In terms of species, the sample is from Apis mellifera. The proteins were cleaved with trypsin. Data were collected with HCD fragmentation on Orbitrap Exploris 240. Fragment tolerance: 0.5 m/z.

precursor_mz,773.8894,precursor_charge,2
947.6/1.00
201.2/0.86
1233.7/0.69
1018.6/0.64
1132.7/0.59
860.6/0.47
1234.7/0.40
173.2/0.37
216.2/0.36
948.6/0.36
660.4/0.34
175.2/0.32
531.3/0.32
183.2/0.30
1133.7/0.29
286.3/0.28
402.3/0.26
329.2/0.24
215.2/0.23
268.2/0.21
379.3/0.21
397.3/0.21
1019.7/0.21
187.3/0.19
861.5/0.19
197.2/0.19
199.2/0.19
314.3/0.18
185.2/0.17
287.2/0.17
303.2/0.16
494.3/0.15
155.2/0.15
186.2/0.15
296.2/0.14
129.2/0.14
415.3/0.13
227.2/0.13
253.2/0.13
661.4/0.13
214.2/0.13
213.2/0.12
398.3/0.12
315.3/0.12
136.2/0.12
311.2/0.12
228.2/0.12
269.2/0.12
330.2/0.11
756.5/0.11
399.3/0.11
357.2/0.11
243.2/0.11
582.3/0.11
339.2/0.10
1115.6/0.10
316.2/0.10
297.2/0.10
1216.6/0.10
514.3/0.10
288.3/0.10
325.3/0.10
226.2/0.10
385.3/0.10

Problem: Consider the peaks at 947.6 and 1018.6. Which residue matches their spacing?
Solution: Measured gap 71.0 versus residue mass 71.0: a match to alanine (A).

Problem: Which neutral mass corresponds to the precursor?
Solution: From (m/z − 1.00728) × 2 we get 1545.764 Da.

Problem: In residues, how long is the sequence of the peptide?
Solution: The peptide is 14 residues long.

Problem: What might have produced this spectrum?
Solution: EAITNASSLEEVQR
Confidence: 0.99

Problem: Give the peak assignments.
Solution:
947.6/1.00 y8
201.2/0.86 b2
1233.7/0.69 y11
1018.6/0.64 y9
1132.7/0.59 y10
860.6/0.47 y7
1234.7/0.40 y11 13C
173.2/0.37 a2
216.2/0.36 ?
948.6/0.36 y8 13C
660.4/0.34 y5
175.2/0.32 y1
531.3/0.32 y4
183.2/0.30 b2-H2O
1133.7/0.29 y10 13C
286.3/0.28 a3 or y2-NH3
402.3/0.26 y3
329.2/0.24 ?
215.2/0.23 ?
268.2/0.21 ?
379.3/0.21 ?
397.3/0.21 b4-H2O
1019.7/0.21 y9 13C
187.3/0.19 ?
861.5/0.19 y7 13C
197.2/0.19 ?
199.2/0.19 ?
314.3/0.18 b3
185.2/0.17 ?
287.2/0.17 ?
303.2/0.16 y2
494.3/0.15 ?
155.2/0.15 ?
186.2/0.15 ?
296.2/0.14 b3-H2O
129.2/0.14 ?
415.3/0.13 b4
227.2/0.13 ?
253.2/0.13 ?
661.4/0.13 y5 13C
214.2/0.13 ?
213.2/0.12 ?
398.3/0.12 ?
315.3/0.12 ?
136.2/0.12 ?
311.2/0.12 ?
228.2/0.12 ?
269.2/0.12 ?
330.2/0.11 ?
756.5/0.11 y6-NH3 or b8-H2O
399.3/0.11 ?
357.2/0.11 ?
243.2/0.11 ?
582.3/0.11 b6-H2O
339.2/0.10 ?
1115.6/0.10 y10-NH3
316.2/0.10 ?
297.2/0.10 ?
1216.6/0.10 ?
514.3/0.10 y4-NH3
288.3/0.10 ?
325.3/0.10 ?
226.2/0.10 ?
385.3/0.10 y3-NH3

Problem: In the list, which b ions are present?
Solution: b2, b3 and b4.

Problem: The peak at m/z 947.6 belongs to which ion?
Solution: Assignment for m/z 947.6: y8, i.e. the last 8 residues (SSLEEVQR), charge 1+.

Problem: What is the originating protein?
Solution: Probable U2 small nuclear ribonucleoprotein A' (412064, A0A7M7R9K0), residues 202 to 215.

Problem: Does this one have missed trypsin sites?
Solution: It has none.